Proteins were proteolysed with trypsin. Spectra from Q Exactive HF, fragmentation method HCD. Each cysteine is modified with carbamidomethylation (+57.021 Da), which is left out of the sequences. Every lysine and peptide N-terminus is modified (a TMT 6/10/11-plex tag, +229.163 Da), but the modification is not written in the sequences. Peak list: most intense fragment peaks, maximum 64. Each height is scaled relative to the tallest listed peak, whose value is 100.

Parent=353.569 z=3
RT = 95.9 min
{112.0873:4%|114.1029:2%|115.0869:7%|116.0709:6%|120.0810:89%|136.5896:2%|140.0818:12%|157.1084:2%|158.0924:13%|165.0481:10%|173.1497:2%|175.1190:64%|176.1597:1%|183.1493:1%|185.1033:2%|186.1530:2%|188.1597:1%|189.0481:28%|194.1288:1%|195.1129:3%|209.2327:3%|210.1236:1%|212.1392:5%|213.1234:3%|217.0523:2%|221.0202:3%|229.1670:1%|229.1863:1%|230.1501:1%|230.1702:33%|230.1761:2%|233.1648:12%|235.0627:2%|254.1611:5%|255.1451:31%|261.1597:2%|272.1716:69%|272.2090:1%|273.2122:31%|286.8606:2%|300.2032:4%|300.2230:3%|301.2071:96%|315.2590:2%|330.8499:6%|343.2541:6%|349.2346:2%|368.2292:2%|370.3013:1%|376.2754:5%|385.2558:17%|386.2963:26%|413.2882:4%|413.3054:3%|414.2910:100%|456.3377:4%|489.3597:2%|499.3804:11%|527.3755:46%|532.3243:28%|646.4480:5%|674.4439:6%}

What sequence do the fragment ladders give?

Precursor m/z = 353.569, charge = 3+, neutral mass = 1057.685 Da.

y series | from C-terminus | start H2O + H+ (19.018):
y1 175.1190: +156.1012 = R
y2 272.1716: +97.0526 = P
y3 385.2558: +113.0842 = L/I
y4 532.3243: +147.0685 = F
Difference between MH+ and the last y ion: 526.37 = a gap (residues unknown)

With a proton (1.007) as the starting point, the b ladder from the N-terminus reads:
b1 301.2071: +300.1998 = A with the terminal +229.16
b2 414.2910: +113.0839 = L/I
b3 527.3755: +113.0845 = L/I
b4 674.4439: +147.0684 = F
MH+ - H2O - last b ion: 366.24 = a gap (residues unknown)

Match = ALLFIPR, mass (calc.) = 1057.685 Da. The ladders do not distinguish L from I.

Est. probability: 95%
Marked peaks: [(112.0873, "imm R-NH3"), (120.0810, "imm F"), (136.5896, "y2 2+"), (157.1084, "y1-H2O"), (158.0924, "y1-NH3"), (175.1190, "y1"), (230.1702, "intact tag"), (233.1648, "int LF-CO"), (254.1611, "y2-H2O"), (255.1451, "y2-NH3"), (261.1597, "int LF"), (272.1716, "y2"), (273.2122, "a1"), (301.2071, "b1"), (368.2292, "y3-NH3"), (385.2558, "y3"), (386.2963, "a2"), (414.2910, "b2"), (499.3804, "a3"), (527.3755, "b3"), (532.3243, "y4"), (646.4480, "a4"), (674.4439, "b4")]